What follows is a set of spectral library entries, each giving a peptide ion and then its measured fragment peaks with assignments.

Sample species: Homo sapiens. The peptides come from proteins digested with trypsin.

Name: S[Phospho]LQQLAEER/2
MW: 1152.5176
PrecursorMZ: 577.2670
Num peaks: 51
242.162 1
266.154 1
294.149 4
304.164 3 y2
311.173 12 b3-98
311.182 3
353.187 3
373.199 1 y6(2+)
408.211 1
409.149 4 b3
422.208 2
428.711 2 y7-17(2+)
433.204 11 y3
437.741 1
439.232 11 b4-98
439.247 2
467.742 2
489.758 1
504.242 28 y4
504.255 2
504.272 1
504.283 1
519.274 4
519.765 9
524.318 1
524.330 1
528.304 1
537.208 4 b4
552.313 8 b5-98
599.320 2 y5-18
617.326 33 y5
617.346 1
617.359 3
650.291 3 b5
727.377 5 y6-18
728.359 9 y6-17
745.385 71 y6
745.409 2
745.464 1
752.396 3 b7-98
839.390 2
855.432 15 y7-18
856.413 7 y7-17
873.442 28 y7
873.450 9
881.432 2 b8-98
883.430 4
951.495 3
969.493 2 y8-17
986.526 2 y8
1055.553 100
Match confidence: 0.99